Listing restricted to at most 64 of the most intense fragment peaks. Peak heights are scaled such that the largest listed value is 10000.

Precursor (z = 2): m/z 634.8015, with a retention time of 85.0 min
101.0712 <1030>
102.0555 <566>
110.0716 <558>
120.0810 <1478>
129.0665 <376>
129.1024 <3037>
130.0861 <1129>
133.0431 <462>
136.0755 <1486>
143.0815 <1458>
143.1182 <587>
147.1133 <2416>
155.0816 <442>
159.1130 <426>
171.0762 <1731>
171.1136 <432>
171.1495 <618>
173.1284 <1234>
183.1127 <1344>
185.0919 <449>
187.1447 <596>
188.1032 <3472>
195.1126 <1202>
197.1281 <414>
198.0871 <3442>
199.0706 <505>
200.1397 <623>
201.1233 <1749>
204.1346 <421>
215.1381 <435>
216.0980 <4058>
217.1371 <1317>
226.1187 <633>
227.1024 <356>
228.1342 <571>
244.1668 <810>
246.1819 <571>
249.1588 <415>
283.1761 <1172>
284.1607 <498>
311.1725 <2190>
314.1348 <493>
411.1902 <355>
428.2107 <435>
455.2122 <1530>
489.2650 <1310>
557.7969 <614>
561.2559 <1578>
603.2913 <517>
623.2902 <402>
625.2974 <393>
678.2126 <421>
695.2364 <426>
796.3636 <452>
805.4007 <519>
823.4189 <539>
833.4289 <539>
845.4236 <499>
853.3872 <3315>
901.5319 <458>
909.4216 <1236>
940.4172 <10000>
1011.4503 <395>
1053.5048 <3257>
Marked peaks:
y1 147.11
y2 246.18
y4 489.27
y6 796.36
y7 853.39
y8 940.42
y9 1053.50
b2 216.10
y1-H2O 129.10
y1-NH3 130.09
b2-H2O 198.09
b2-NH3 199.07
b3-H2O 311.17
a2 188.10
internal IS-CO 173.13
internal IS-H2O 183.11
internal TI-CO 187.14
internal TI-H2O 197.13
internal IS 201.12
internal TI 215.14
imm(E) 102.06
imm(F) 120.08
imm(C(cam)) 133.04
Best match: NTISGC[+57.0215]FNEVK
Reliability: firm
PTMs: carbamidomethylation on C6; Molecular formula: C53H85N15O19S; Calculated monoisotopic mass: 1267.5867 Da; Mass error: +1.4 ppm; Explained intensity: 62%; Cleavages seen: 7 of 10; Protein's organism: Homo sapiens; Order not fixed by the main ion series: N1-T2, C6-F7, N8-E9

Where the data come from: The biological source of the sample is Homo sapiens. Spectra were acquired by HCD fragmentation.